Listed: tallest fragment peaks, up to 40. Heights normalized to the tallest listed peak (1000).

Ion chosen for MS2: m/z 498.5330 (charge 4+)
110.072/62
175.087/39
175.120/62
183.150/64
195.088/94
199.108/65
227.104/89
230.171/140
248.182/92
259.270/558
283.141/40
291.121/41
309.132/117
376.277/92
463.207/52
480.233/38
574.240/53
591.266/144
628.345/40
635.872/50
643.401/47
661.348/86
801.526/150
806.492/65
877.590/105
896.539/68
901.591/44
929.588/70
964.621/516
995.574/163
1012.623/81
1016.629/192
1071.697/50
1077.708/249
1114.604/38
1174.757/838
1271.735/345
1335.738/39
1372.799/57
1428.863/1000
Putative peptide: GHNPGQPEPLSGSK[TMT6plex]K[TMT6plex] (99%)
Mass error: +1.4 ppm
Matched intensity: 42%
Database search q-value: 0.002
Neutral mass: 1990.103 Da
Order taken from the database: G1-H2, P4-G5, P7-E8, G12-K14
Assigned peaks: 376.277 y1, 877.590 y4, 964.621 y5, 1077.708 y6, 1174.757 y7, 195.088 b2, 309.132 b3, 463.207 b5, 591.266 b6, 643.401 y8-H2O(2+), 291.121 b3-H2O, 574.240 b6-NH3, 283.141 internal PGQ, 110.072 H immonium, 230.171 intact tag

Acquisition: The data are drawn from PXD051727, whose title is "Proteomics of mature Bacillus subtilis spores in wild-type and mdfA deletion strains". The analysed material came from Bacillus subtilis PY79. Recorded for this sample: strain: PY79; material: mature spores; extract: high pH reversed-phase peptide fraction; fraction: 4. For digestion, trypsin was used. These spectra were measured on Orbitrap Fusion.